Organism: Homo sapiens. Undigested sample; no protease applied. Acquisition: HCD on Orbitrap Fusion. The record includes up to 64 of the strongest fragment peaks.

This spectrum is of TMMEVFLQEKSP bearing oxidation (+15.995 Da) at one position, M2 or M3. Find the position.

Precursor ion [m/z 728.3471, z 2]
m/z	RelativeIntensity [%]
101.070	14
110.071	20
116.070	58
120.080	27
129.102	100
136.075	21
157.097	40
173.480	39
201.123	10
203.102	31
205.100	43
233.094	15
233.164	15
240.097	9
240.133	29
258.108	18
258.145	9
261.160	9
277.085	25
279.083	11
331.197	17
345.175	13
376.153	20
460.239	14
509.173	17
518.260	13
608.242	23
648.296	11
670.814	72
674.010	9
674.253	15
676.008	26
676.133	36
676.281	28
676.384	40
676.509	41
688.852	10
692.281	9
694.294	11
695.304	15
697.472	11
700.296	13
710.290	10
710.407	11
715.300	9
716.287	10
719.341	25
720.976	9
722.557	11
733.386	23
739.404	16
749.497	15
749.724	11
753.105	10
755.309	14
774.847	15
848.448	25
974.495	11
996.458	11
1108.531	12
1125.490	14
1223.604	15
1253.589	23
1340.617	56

b(2) at 233.094 and y(10) at 1223.604 can be explained by M3 but not by M2. The modification is assigned to M3: TMM[Oxidation]EVFLQEKSP.

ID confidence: almost certain, 99%
Labelled peaks:
y(1): 116.07
y(2): 203.10
y(3): 331.20
y(4): 460.24
y(7): 848.45
y(10): 1223.60
b(2): 233.09
b(4): 509.17
b(5): 608.24
b(6): 755.31
b(8): 996.46
b(9): 1125.49
b(10): 1253.59
b(11): 1340.62
b(11)²⁺: 670.81
a(2): 205.10
precursor-H2O²⁺: 719.34
internal EKS: 345.18
internal M[Oxidation]EV: 376.15
internal FLQE: 518.26
imm. Q: 101.07
imm. F: 120.08